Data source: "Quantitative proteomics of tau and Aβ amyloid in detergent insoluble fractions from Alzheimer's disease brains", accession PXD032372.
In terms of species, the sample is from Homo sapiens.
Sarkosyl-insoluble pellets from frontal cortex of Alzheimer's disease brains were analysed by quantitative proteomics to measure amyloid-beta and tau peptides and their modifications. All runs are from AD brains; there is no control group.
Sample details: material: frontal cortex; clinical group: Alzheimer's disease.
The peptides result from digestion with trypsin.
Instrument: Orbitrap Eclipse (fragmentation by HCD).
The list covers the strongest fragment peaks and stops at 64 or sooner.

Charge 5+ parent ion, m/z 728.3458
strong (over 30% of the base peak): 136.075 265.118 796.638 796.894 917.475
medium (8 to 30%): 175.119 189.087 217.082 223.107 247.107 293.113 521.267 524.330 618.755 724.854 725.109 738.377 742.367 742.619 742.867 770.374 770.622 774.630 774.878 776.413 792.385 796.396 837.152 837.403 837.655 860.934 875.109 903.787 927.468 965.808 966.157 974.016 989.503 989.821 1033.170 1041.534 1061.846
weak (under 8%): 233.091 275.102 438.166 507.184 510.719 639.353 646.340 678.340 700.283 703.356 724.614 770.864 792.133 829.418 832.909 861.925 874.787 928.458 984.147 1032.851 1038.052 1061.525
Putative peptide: EYYSEADASHC(cam)IHQILESVNHIHQHDIVHR
Confidence: 99%
Also possible: none in contention
PTMs: carbamidomethylation on C11 | Elemental formula: C157H233N49O50S | Calculated monoisotopic mass: 3636.6917 Da | Precursor error: +0.3 ppm | Backbone bonds with an ion: 15 of 29 | Source protein: Calcium/calmodulin-dependent protein kinase type II subunit gamma (CAMK2G, Q13555) | Location: 106-135 | Order taken from the database: E1-Y2, Y3-A6, S9-H13, E17-V19, H21-I22, H23-Q24, I27-H29
Interpreted peaks: imm Y (136.075), a2 (265.118), y15 2+ (917.475), y8 (1041.534), y14 2+ (860.934), y16 2+ (974.016), internal SE (217.082), y6 (776.413), y4 (524.330), b2 (293.113), y24 3+ (965.808), y8 2+ (521.267), y1 (175.119), y23 3+ (927.468), y22 3+ (903.787), internal SE-CO (189.087), y5 (639.353), y11 2+ (703.356), b2-H2O (275.102), y17 2+ (1038.052), y10 2+ (646.340), b3-H2O (438.166)